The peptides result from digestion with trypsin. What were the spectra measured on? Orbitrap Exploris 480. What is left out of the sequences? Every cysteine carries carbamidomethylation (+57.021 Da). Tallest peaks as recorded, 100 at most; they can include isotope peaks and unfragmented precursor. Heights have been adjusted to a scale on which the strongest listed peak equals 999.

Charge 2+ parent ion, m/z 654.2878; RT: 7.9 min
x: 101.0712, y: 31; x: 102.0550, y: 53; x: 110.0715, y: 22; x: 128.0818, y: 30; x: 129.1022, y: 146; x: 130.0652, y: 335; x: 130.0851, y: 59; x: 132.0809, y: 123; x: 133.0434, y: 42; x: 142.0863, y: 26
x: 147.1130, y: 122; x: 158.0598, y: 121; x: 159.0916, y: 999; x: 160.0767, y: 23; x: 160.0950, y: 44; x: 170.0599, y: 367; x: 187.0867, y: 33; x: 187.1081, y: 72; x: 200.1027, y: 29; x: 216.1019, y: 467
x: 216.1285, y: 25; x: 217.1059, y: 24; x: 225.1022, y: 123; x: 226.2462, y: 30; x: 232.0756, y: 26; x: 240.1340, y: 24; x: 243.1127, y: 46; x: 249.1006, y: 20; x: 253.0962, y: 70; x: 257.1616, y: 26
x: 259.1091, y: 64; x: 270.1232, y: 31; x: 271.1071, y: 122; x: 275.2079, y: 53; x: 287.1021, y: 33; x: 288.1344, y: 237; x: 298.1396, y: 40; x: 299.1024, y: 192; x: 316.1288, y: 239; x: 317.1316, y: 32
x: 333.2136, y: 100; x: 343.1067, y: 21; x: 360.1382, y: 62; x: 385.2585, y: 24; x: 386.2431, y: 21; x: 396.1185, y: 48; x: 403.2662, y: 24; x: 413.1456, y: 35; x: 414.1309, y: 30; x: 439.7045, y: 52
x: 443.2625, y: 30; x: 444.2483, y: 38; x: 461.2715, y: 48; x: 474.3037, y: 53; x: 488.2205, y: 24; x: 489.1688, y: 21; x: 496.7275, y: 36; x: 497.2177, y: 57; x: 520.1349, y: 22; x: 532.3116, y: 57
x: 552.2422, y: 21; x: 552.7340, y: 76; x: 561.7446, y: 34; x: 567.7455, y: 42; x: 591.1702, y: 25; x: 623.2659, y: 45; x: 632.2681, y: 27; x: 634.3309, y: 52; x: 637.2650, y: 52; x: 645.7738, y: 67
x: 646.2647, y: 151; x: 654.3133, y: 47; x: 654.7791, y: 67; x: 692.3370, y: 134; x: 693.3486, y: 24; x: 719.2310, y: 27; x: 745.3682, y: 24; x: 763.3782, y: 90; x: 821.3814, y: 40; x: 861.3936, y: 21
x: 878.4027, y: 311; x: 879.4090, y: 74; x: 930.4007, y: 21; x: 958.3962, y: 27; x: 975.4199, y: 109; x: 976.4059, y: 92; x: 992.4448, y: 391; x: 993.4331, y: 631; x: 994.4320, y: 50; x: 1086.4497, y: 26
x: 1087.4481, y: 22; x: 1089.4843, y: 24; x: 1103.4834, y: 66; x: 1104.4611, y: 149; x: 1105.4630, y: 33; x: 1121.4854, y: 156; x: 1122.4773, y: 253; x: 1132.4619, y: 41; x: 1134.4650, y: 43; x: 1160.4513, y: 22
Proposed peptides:
1. WENDECAQKK (confidence 99%)
Modified residues: only the fixed ones | Molecular formula: C54H82N16O20S | Calculated mass: 1306.5612 Da | Precursor error: -0.1 ppm | Share of listed intensity explained: 44% | Bond coverage: 9 of 9 | Observed mass: 1306.561 Da | Order not fixed by the main ion series: none
Explained peaks:
159.0916 → imm W
992.4448 → y8
878.4027 → y7
316.1288 → b2
288.1344 → a2
1121.4854 → y9
1104.4611 → y9-NH3
129.1022 → y1-H2O
147.1130 → y1
975.4199 → y8-NH3
763.3782 → y6
552.7340 → y9-NH3++
879.4090 → y7 M+1
645.7738 → precursor-NH3++
1103.4834 → y9-H2O
130.0851 → y1-NH3
275.2079 → y2
102.0550 → imm E
474.3037 → y4
634.3309 → y5
439.7045 → y7++
160.0950 → imm W M+1
133.0434 → imm C(cam)
496.7275 → y8++
413.1456 → b3-NH3
1105.4630 → y9-NH3 M+1
317.1316 → b2 M+1
101.0712 → imm Q
745.3682 → y6-H2O
403.2662 → y3
385.2585 → y3-H2O
552.2422 → y9-H2O++
386.2431 → y3-NH3